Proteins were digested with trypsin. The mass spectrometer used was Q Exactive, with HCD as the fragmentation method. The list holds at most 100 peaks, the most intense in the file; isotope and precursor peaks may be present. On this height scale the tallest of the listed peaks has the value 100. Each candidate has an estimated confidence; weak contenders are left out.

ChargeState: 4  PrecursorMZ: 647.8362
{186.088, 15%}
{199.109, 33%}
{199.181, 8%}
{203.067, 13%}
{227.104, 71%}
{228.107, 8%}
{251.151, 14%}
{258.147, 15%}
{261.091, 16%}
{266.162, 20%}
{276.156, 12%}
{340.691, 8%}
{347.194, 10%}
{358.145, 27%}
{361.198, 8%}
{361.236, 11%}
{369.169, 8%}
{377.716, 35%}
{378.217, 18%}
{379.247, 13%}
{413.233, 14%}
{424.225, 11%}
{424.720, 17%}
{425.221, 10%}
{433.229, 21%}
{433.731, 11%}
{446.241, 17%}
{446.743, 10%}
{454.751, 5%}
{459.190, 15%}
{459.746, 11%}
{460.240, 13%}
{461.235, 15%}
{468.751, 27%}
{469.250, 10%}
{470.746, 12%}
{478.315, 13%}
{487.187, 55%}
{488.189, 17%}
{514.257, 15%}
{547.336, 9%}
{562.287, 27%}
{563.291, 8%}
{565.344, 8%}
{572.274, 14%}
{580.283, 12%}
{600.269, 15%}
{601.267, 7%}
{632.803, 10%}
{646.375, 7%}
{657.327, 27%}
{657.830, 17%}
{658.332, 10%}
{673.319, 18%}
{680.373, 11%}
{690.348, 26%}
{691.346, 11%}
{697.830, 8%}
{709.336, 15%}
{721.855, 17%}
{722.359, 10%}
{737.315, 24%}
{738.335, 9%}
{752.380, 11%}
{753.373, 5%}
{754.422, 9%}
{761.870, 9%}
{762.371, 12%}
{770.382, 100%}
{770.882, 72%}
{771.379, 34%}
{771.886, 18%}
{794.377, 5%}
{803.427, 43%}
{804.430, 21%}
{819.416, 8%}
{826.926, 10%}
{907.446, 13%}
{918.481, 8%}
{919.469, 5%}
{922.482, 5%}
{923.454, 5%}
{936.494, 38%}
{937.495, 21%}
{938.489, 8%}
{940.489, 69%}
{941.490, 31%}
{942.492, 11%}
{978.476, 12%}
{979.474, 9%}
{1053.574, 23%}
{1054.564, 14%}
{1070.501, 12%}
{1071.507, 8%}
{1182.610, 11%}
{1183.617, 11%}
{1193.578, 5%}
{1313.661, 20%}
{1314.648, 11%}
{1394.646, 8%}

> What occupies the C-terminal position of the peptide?
Lysine, i.e. K.

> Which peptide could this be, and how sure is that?
* HKLVSDGQALPEMEIHLQTNAEK - confident, 99%

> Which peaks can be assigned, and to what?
{"186.088": "GQ internal", "199.109": "PE-CO internal", "203.067": "SD internal", "227.104": "PE internal", "228.107": "PE internal M+1", "251.151": "IH internal", "258.147": "y2-H2O", "261.091": "EM internal", "266.162": "b2", "276.156": "y2", "340.691": "b6²⁺", "347.194": "y3", "358.145": "PEM internal", "361.236": "b3-H2O", "379.247": "b3", "424.225": "b8-H2O²⁺", "424.720": "b8-NH3²⁺", "425.221": "b8-NH3²⁺ M+1", "433.229": "b8²⁺", "433.731": "b8²⁺ M+1", "459.746": "b9-H2O²⁺", "460.240": "b9-NH3²⁺", "461.235": "y4", "468.751": "b9²⁺", "469.250": "b9²⁺ M+1", "470.746": "y8²⁺", "478.315": "b4", "487.187": "PEME internal", "488.189": "PEME internal M+1", "547.336": "b5-H2O", "562.287": "y5", "563.291": "y5 M+1", "565.344": "b5", "600.269": "PEMEI internal", "601.267": "PEMEI internal M+1", "657.327": "y11²⁺", "657.830": "y11²⁺ M+1", "658.332": "y11²⁺ M+2", "673.319": "y6-NH3", "680.373": "b6", "690.348": "y6", "691.346": "y6 M+1", "721.855": "y12²⁺", "722.359": "y12²⁺ M+1", "761.870": "y13-NH3²⁺", "762.371": "y13-NH3²⁺ M+1", "770.382": "y13²⁺", "770.882": "y13²⁺ M+1", "771.379": "y13²⁺ M+2", "771.886": "y13²⁺ M+3", "803.427": "y7", "804.430": "y7 M+1", "826.926": "y14²⁺", "918.481": "b9-H2O", "919.469": "b9-NH3", "922.482": "y8-H2O", "923.454": "y8-NH3", "936.494": "b9", "937.495": "b9 M+1", "940.489": "y8", "941.490": "y8 M+1", "942.492": "y8 M+2", "1053.574": "y9", "1182.610": "y10", "1183.617": "y10 M+1", "1313.661": "y11"}

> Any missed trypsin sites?
The enzyme failed to cut after K2, giving a count of 1.